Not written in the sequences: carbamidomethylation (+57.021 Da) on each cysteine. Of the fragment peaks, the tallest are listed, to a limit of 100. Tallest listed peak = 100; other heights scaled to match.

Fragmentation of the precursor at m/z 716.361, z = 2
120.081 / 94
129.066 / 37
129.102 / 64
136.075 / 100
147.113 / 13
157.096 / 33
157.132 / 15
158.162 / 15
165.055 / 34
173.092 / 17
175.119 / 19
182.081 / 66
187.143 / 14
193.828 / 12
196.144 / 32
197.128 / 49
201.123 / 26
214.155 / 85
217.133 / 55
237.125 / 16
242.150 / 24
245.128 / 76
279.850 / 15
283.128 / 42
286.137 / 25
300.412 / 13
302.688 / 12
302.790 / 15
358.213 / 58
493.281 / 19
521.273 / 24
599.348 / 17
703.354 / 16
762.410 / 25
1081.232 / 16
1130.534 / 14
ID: QIPFLYASSAATY
Posterior probability: 90%
PTMs: none
Monoisotopic mass: 1430.7082 Da
Share of listed intensity explained: 44%
Cleavages seen: 5 of 12
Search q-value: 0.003
Neutral mass: 1430.707 Da
Order not fixed by the main ion series: Q1-I2, P3-L5, A7-A11
Fragment assignments:
136.08 → imm Y
120.08 → imm F
214.16 → a(2)
182.08 → y(1)
358.21 → IPF internal
283.13 → y(2)
762.41 → b(6)
521.27 → PFLY internal
242.15 → b(2)
599.35 → b(5)

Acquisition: Species listed for the study: Candida albicans and Proteus mirabilis HI4320. Protein cleavage by trypsin. What were the spectra measured on? Q Exactive HF.